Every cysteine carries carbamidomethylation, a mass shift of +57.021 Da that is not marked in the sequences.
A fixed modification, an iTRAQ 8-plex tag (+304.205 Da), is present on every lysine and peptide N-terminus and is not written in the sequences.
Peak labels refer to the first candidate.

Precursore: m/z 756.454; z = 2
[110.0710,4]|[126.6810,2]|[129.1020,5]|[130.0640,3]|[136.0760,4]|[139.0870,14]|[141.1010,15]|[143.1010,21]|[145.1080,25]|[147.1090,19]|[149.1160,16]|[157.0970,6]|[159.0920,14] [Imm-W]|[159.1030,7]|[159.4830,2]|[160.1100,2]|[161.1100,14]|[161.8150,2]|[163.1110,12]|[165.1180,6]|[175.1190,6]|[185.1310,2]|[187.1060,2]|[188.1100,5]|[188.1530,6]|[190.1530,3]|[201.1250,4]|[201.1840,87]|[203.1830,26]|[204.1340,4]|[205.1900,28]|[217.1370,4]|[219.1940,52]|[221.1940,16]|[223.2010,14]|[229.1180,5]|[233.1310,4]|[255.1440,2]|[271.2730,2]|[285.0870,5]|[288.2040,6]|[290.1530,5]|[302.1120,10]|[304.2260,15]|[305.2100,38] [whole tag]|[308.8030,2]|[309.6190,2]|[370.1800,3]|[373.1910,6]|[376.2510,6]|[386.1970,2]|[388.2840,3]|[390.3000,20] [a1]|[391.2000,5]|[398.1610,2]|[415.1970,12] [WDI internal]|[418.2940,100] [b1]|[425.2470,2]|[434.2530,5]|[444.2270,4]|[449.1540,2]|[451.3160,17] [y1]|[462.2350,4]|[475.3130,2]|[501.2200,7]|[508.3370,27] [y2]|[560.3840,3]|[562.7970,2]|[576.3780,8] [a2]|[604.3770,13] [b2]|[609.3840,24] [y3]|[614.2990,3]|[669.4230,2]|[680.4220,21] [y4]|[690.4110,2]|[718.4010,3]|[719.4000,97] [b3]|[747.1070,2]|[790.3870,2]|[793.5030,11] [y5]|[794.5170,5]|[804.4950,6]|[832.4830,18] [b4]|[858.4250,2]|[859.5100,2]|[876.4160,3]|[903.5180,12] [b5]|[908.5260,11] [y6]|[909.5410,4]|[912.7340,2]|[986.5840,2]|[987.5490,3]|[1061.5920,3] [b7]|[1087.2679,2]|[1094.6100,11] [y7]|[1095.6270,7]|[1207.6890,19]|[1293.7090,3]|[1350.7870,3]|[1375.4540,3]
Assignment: LWDIATGK, 99%
Modifications: only the fixed ones | Intensity explained: 42% | Backbone bonds with an ion: 7 of 7 | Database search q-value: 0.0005 | Protein match: Guanine nucleotide-binding protein subunit beta-like protein (PTTT1_LOCUS40887, A0A8J9XAI7) | Residues: 94-101 | Order not shown by the fragments: none

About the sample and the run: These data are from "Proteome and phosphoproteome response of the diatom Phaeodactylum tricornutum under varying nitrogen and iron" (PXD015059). This sample is of Phaeodactylum tricornutum origin. Protease used: trypsin. Instrument of acquisition: LTQ Orbitrap Velos.